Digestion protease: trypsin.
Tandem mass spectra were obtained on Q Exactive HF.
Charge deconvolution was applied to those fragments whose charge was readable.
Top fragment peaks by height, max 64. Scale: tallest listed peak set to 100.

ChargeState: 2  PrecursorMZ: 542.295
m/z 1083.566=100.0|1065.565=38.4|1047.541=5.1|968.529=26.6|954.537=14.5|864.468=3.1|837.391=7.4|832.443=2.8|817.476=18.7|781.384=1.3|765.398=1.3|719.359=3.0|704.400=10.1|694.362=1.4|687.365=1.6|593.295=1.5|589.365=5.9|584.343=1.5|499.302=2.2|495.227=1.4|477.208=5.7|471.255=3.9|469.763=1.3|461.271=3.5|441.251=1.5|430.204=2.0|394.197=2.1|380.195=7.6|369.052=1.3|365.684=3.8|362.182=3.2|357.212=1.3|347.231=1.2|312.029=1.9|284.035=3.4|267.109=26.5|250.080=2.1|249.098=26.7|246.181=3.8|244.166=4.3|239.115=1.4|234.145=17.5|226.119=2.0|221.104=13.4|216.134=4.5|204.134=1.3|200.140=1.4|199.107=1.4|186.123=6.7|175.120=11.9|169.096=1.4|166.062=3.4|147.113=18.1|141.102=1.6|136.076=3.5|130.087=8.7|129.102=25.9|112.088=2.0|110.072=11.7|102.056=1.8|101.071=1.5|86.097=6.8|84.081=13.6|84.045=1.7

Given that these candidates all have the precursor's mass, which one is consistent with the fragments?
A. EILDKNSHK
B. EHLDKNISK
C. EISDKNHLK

Answer: B

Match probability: 0.99
Identified fragments: b2-H2O (249.098), b2 (267.109), y1-H2O (129.102), y7 (817.476), y1 (147.113), y2 (234.145), y8 (954.537), Imm-K-NH3 (84.081), Imm-H (110.072), y6 (704.400), y1-NH3 (130.087), b3 (380.195), Imm-L/I (86.097), y5 (589.365), b4-H2O (477.208), y2-H2O (216.134), int(LDKN) (471.255), y4 (461.271), b3-H2O (362.182), b6-H2O (719.359), b7-H2O (832.443), a1 (102.056), Imm-E-H2O (84.045), y6-NH3 (687.365), a2 (239.115), b4 (495.227), int(LDK) (357.212), y3 (347.231)